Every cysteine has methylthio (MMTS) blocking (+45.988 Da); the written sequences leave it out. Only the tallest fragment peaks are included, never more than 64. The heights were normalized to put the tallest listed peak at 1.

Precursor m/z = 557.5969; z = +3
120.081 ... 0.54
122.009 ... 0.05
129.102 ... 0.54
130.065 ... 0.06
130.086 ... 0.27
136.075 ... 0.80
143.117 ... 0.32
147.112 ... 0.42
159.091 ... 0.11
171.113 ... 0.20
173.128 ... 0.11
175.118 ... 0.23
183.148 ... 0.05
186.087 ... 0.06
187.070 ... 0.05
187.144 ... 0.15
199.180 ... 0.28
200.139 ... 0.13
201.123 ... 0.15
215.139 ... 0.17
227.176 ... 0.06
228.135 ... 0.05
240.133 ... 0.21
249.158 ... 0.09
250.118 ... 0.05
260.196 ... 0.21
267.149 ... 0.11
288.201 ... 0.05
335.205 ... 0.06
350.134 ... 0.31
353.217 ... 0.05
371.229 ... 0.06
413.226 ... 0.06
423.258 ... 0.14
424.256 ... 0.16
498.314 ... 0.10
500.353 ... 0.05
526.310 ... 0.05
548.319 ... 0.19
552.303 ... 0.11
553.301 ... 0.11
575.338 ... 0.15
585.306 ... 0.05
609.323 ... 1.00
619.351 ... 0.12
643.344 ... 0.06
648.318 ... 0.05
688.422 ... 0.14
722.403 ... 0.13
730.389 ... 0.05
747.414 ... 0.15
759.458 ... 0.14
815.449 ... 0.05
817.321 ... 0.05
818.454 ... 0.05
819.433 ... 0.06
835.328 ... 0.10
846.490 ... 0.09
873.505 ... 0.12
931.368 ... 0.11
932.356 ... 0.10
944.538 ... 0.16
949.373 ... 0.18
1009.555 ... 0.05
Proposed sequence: EKLAECDNIGEYIK (prob. 99%)
Molecular formula: C71H115N17O25S2 | Error: -0.2 ppm | Explained intensity: 58% | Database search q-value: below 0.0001 | Protein: Dihydroxy-acid dehydratase, mitochondrial (ILV3, P39522) | Location: 253-266 | Residues whose order the peaks leave open: E1-L3, A4-D7
Ion assignments:
129.10 y1-H2O+
130.09 y1-NH3+
136.08 immonium Y
143.12 internal IG-CO
147.11 y1+
171.11 internal IG
187.07 internal GE
200.14 internal NI-CO
228.14 internal NI
240.13 b2-H2O+
260.20 y2+
350.13 internal GEY
353.22 b3-H2O+
371.23 b3+
423.26 y3+
424.26 b4-H2O+
552.30 y4+
553.30 b5-H2O+
609.32 y5+
722.40 y6+
817.32 b7-H2O+
819.43 y7-NH3+
835.33 b7+
931.37 b8-H2O+
932.36 b8-NH3+
949.37 b8+

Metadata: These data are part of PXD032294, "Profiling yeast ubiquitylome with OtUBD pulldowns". Sample species: Saccharomyces cerevisiae. Experimental condition: material: whole cell lysate, affinity pulldown eluate; medium: YPD; time: mid-exponential phase. Cleavage enzyme: trypsin. Measured on Q Exactive.